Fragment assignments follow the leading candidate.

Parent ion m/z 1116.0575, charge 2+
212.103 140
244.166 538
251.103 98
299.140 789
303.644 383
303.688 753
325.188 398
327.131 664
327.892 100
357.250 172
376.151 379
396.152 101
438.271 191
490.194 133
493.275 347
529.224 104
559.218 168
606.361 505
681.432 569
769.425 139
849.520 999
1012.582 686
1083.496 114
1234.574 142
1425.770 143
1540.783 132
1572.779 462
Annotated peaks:
244.166: y2 +PK
357.250: y3 +L
681.432: y6 +PNL
849.520: y8 +PA
1012.582: y9 +Y
1425.770: y13
1540.783: y14 +D
327.131: b2 +YY
490.194: b3 +Y
559.218: b4-H2O
299.140: a2
212.103: internal PN
251.103: internal YS
325.188: internal PNL
438.271: internal PNLL
493.275: internal PAPNL
606.361: internal PAPNLL
Best hit: YYYSIDGENIYPAPNLLPK isolated at M+1
Conf.: very likely
Elemental formula: C106H152N22O31
Calculated mass: 2229.0994 Da
Intensity explained: 71%
Backbone bonds with an ion: 9 of 18
Precursor neutral mass: 2230.100 Da (M+1 peak)

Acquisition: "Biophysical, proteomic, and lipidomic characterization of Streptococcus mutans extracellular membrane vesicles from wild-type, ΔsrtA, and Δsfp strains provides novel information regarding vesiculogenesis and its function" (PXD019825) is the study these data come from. Biological source: Streptococcus mutans serotype C. Sample details: material: cytoplasmic membrane; medium: Terleckyj defined medium; genotype: wild type. For digestion, trypsin was used. The instrument was Q Exactive HF.